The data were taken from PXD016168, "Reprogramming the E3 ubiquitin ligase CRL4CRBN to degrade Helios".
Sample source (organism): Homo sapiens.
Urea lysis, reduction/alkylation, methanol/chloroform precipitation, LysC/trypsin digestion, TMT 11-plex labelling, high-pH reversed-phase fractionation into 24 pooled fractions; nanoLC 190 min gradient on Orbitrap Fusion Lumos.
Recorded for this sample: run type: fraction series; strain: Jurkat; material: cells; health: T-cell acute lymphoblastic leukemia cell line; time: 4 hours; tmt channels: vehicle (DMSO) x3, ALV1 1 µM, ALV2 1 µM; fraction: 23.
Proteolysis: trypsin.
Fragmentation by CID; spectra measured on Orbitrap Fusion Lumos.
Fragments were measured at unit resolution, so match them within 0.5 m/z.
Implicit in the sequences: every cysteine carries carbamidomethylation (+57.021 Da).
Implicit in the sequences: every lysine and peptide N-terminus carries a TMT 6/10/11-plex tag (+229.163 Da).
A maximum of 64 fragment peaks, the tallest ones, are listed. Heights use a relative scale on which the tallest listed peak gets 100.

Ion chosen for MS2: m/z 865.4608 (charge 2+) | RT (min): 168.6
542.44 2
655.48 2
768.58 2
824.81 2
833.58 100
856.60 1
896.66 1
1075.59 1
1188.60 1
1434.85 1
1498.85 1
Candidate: ALQLLQM[Oxidation]YYEGR (fairly high)
Modified residues: oxidation on M7 | Formula: C75[13C]4H125N18[15N]O22S | Theoretical neutral mass: 1728.9072 Da | Error: -0.1 ppm | Matched intensity: 8% | Taxon: Homo sapiens | Measured neutral mass: 1728.907 Da | Order taken from the database: A1-Q3, M7-E10, G11-R12
Annotated peaks: 542.44 = b3; 655.48 = b4; 768.58 = b5; 896.66 = b6; 1075.59 = y8; 1498.85 = b10